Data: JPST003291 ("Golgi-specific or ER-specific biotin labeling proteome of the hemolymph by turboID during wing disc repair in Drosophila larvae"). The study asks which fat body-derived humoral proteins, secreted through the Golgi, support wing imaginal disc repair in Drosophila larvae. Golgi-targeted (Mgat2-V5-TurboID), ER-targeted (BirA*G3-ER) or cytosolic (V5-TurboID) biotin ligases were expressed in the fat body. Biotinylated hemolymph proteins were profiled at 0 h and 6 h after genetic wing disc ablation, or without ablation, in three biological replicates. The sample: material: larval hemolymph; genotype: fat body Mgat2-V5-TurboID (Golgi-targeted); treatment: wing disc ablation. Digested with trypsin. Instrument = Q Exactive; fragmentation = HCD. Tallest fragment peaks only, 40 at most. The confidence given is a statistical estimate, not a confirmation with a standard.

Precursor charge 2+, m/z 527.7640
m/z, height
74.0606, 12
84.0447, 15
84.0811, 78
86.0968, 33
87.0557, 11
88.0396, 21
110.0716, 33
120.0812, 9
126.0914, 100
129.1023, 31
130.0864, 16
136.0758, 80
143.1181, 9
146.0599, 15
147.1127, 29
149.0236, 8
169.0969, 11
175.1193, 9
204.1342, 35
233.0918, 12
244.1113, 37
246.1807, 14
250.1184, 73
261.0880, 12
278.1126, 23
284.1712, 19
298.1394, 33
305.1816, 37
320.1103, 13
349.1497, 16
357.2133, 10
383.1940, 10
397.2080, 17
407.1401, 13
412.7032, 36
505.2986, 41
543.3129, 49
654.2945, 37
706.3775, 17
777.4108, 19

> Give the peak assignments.
y1 +K 147.1127
y2 +V 246.1807
y5 +PAE 543.3129
y6 +Y 706.3775
y7 +A 777.4108
b2 +NY 278.1126
b3 +A 349.1497
y1-18 129.1023
y1-17 130.0864
y3-18 357.2133
b2-17 261.0880
a1 87.0557
a2 250.1184
internal-PAE 298.1394
internal-PAEV 397.2080
immonium E-18 84.0447
immonium K-17 84.0811
immonium Y 136.0758

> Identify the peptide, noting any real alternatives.
NYAYPAEVK 0.99

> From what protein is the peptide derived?
Tiggrin (Tig, Q9VMD9), residues 169 to 177.